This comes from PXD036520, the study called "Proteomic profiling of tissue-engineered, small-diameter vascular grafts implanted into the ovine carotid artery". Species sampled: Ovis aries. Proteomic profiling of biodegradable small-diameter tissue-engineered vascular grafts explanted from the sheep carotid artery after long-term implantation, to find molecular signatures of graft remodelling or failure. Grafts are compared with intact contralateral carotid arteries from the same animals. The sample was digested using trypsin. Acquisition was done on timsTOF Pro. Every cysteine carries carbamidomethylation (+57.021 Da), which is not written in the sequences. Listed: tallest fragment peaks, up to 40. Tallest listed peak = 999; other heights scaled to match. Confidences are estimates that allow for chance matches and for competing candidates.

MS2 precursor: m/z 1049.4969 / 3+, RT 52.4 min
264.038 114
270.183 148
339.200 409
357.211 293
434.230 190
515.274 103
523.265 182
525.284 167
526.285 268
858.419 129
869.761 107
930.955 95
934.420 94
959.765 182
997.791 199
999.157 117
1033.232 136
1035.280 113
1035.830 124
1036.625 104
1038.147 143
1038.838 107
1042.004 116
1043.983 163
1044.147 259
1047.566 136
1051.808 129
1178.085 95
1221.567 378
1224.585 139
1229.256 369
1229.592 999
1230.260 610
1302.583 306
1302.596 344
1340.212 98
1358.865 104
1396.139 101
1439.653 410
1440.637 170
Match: [Carbamyl]-LISWYDNEFGYSNRVVDLMVHMASKE
Posterior probability: 40%
Other contenders: none found
Neutral mass: 3145.469 Da
Assignments: b2 270.183 | b3-H2O 339.200 | b3 357.211 | y4 434.230 | y9++ 523.265 | b4-H2O 525.284 | y15++ 858.419 | y16-H2O++ 930.955 | y24+++ 959.765 | y18++ 1042.004 | y22++ 1302.596